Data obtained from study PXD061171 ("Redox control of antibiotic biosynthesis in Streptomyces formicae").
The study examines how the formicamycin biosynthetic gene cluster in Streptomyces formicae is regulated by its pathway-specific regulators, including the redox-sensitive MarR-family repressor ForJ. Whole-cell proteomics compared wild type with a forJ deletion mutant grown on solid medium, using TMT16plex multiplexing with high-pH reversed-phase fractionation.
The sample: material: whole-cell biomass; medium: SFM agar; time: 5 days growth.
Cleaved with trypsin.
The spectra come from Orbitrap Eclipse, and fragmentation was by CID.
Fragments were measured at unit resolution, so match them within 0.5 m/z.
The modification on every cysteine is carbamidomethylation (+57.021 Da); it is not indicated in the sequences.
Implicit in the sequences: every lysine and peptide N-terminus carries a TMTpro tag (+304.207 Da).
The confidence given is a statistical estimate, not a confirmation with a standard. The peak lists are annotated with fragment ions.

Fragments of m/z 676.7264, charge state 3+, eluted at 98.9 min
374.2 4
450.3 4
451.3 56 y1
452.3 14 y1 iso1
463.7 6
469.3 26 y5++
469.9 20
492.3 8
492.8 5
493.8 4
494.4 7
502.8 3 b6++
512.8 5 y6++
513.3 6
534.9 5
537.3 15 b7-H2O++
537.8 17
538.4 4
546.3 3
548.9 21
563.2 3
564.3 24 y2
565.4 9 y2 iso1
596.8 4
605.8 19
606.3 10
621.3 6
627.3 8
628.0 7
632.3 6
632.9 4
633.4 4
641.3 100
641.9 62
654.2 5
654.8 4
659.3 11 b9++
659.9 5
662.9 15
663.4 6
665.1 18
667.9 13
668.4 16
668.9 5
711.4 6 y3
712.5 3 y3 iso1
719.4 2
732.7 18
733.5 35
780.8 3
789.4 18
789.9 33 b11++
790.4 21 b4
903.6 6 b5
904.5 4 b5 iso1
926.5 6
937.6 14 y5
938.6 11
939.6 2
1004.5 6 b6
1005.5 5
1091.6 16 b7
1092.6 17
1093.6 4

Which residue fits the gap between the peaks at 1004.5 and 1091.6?
The match is serine (S): gap 87.1, residue mass 87.0.

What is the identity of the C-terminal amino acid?
That is lysine (K).

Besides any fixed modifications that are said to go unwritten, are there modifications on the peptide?
None to report.

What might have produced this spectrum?
LWEGLTSPEFLK, probability 0.99

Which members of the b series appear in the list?
b4, b5, b6, b7, b9 and b11.

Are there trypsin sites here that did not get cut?
No missed cleavages.

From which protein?
Transcriptional regulator, ArsR family (KY5_7522c, A0A291QL40), residues 122 to 133.